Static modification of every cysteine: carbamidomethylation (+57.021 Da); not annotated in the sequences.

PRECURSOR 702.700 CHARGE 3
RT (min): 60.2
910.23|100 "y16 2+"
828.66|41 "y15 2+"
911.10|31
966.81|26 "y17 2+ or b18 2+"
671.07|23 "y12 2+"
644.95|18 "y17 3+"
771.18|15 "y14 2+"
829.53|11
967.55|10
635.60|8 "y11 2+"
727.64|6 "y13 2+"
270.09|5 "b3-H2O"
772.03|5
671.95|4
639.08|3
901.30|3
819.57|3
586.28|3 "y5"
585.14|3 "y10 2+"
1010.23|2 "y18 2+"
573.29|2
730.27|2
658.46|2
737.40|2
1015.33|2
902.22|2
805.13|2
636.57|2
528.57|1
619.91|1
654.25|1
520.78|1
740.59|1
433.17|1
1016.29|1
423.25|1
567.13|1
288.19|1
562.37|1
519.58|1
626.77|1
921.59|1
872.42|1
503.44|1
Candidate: SSIYDSLATLQNNLPGEKR
Certainty: 99%
Calculated mass: 2105.0753 Da | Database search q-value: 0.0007 | Protein: Glyceraldehyde-3-phosphate dehydrogenase (gapC, Q43311) | Residues: 307-325 | Precursor neutral mass: 2105.078 Da | Stretches of unproven order: L10-L14, P15-R19

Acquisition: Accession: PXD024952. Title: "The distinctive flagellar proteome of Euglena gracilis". In terms of species, the sample is from Euglena gracilis. Protease used: trypsin. Instrument and fragmentation method: LTQ Orbitrap Velos, CID. Low-resolution MS/MS; allow 0.5 m/z on fragment masses.